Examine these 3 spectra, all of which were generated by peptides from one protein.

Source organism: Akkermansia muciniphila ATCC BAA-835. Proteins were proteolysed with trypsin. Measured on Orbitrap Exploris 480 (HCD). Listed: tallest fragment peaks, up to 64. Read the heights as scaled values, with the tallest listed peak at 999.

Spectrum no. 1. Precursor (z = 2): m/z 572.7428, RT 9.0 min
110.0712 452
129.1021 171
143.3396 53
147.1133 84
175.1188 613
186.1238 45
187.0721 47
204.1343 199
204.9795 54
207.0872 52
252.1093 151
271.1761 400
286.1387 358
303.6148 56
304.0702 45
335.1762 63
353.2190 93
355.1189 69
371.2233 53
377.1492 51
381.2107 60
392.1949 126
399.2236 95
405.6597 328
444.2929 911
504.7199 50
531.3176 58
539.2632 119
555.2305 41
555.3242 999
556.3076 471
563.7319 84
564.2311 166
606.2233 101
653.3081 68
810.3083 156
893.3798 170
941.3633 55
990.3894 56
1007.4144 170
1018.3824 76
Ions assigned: 147.1133 [y1], 204.1343 [y2], 335.1762 [y3], 392.1949 [y4], 539.2632 [y5], 653.3081 [y6], 893.3798 [y8], 1007.4144 [y9], 252.1093 [b2], 355.1189 [b3], 606.2233 [b5], 303.6148 [b5++], 377.1492 [b6++], 810.3083 [b7], 405.6597 [b7++], 941.3633 [b8], 129.1021 [y1-H2O], 186.1238 [y2-H2O], 990.3894 [y9-NH3], 563.7319 [precursor-H2O++], 564.2311 [precursor-NH3++], 110.0712 [Imm-H]
Assignment: HNCHNFGMGK (firm, 99%)

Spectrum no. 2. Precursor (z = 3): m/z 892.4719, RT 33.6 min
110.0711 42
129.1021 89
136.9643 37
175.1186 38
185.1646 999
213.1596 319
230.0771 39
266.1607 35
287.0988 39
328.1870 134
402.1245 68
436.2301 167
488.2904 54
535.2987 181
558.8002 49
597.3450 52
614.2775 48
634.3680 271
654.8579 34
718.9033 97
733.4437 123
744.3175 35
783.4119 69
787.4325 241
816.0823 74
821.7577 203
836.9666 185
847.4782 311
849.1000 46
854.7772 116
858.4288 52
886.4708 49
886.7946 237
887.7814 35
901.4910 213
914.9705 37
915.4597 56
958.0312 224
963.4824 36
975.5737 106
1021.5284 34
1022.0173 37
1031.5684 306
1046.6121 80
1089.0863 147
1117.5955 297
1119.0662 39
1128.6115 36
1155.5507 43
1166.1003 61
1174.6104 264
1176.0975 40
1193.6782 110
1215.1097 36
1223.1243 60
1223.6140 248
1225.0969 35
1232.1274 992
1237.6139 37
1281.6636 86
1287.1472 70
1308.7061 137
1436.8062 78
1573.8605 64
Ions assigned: 175.1186 [y1], 436.2301 [y4], 535.2987 [y5], 634.3680 [y6], 733.4437 [y7], 847.4782 [y8], 975.5737 [y9], 488.2904 [y9++], 1046.6121 [y10], 1193.6782 [y11], 597.3450 [y11++], 1308.7061 [y12], 654.8579 [y12++], 1436.8062 [y13], 718.9033 [y13++], 1573.8605 [y14], 787.4325 [y14++], 836.9666 [y15++], 901.4910 [y16++], 958.0312 [y17++], 1031.5684 [y18++], 1089.0863 [y19++], 1117.5955 [y20++], 1174.6104 [y21++], 783.4119 [y21+++], 1232.1274 [y22++], 821.7577 [y22+++], 1281.6636 [y23++], 854.7772 [y23+++], 213.1596 [b2], 328.1870 [b3], 614.2775 [b6], 914.9705 [b16++], 1021.5284 [b18++], 1166.1003 [y21-NH3++], 1223.1243 [y22-H2O++], 1223.6140 [y22-NH3++], 744.3175 [b7-NH3], 963.4824 [b17-NH3++], 185.1646 [a2], 886.4708 [precursor-H2O+++], 886.7946 [precursor-NH3+++], 230.0771 [int DN], 266.1607 [int HK], 287.0988 [int DNG], 402.1245 [int DNGD], 110.0711 [Imm-H]
Assignment: LVDNGDFLEVHKDFAKNVVVGFGR (firm, 99%)

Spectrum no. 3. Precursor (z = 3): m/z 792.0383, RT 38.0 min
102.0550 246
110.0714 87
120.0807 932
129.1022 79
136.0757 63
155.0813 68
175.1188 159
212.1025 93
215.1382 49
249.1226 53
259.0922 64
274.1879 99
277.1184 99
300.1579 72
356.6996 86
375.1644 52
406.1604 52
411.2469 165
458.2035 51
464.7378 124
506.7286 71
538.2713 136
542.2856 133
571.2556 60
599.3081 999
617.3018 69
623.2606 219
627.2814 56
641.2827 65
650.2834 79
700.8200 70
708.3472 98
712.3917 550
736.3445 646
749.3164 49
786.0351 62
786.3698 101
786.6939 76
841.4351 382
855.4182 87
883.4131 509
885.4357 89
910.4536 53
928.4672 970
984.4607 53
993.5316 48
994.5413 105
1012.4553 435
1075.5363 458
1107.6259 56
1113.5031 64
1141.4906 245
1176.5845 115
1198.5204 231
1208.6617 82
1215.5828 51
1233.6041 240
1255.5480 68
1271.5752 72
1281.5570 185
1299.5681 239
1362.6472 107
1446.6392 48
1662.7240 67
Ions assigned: 175.1188 [y1], 274.1879 [y2], 411.2469 [y3], 542.2856 [y4], 599.3081 [y5], 300.1579 [y5++], 712.3917 [y6], 356.6996 [y6++], 841.4351 [y7], 928.4672 [y8], 464.7378 [y8++], 1075.5363 [y9], 538.2713 [y9++], 1176.5845 [y10], 1233.6041 [y11], 617.3018 [y11++], 1362.6472 [y12], 623.2606 [b5], 736.3445 [b6], 883.4131 [b7], 1012.4553 [b8], 506.7286 [b8++], 1141.4906 [b9], 571.2556 [b9++], 1198.5204 [b10], 1299.5681 [b11], 650.2834 [b11++], 1446.6392 [b12], 1662.7240 [b14], 910.4536 [y8-H2O], 1215.5828 [y11-H2O], 1281.5570 [b11-H2O], 641.2827 [b11-H2O++], 708.3472 [a6], 855.4182 [a7], 984.4607 [a8], 1113.5031 [a9], 1271.5752 [a11], 786.0351 [precursor-H2O+++], 249.1226 [int TF], 259.0922 [int EE], 277.1184 [int FE], 406.1604 [int FEE], 102.0550 [Imm-E], 110.0714 [Imm-H], 120.0807 [Imm-F], 136.0757 [Imm-Y], 786.3698 [precursor-H2O+++ M+1]
Assignment: DRMGYLFEEGTFSEIGMHVR (firm, 99%)

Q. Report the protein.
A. Carboxyl transferase (Amuc_0201, B2UM96).

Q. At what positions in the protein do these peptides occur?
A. DRMGYLFEEGTFSEIGMHVR (40-59), HNCHNFGMGK (60-69), LVDNGDFLEVHKDFAKNVVVGFGR (294-317).

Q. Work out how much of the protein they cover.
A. Together they cover 54 out of 521 residues (10%).